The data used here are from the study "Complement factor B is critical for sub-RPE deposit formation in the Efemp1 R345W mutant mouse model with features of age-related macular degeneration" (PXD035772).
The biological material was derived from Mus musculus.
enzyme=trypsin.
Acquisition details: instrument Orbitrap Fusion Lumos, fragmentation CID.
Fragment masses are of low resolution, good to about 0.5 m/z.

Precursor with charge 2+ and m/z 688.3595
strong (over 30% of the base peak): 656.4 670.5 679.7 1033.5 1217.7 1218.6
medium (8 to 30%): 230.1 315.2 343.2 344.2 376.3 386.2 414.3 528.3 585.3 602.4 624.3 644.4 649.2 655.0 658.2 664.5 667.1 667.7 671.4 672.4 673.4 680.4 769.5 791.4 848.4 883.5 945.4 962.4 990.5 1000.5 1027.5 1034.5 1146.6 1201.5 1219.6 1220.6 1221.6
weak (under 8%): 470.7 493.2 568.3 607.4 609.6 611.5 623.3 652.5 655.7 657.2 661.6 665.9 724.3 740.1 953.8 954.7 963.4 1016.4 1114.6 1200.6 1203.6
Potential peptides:
1) (+229.16)-LANGPSNGSSSR | almost certain, 99%
Mods: a TMT 6/10/11-plex tag on the N-terminus | Formula: C52[13C]4H95N18[15N]O21 | Calculated monoisotopic mass: 1374.7054 Da | Mass error: -0.7 ppm | Bonds covered: 9 of 11 | Protein match: Pre-mRNA-splicing regulator WTAP (Wtap, Q9ER69) | Location: 273-284 | Order not shown by the fragments: P5-S6, G8-S9
Ions assigned: 315.2 is a1 | 343.2 is b1 | 386.2 is a2 | 414.3 is b2 | 493.2 is y5 | 528.3 is b3 | 568.3 is b4-NH3 | 585.3 is b4 | 664.5 is b5-H2O | 679.7 is precursor-H2O^2 | 769.5 is b6 | 791.4 is y8 | 848.4 is y9 | 883.5 is b7 | 945.4 is y10-NH3 | 962.4 is y10 | 963.4 is y10+i | 1016.4 is y11-NH3 | 1027.5 is b9 | 1033.5 is y11 | 1034.5 is y11+i | 1114.6 is b10 | 1201.5 is b11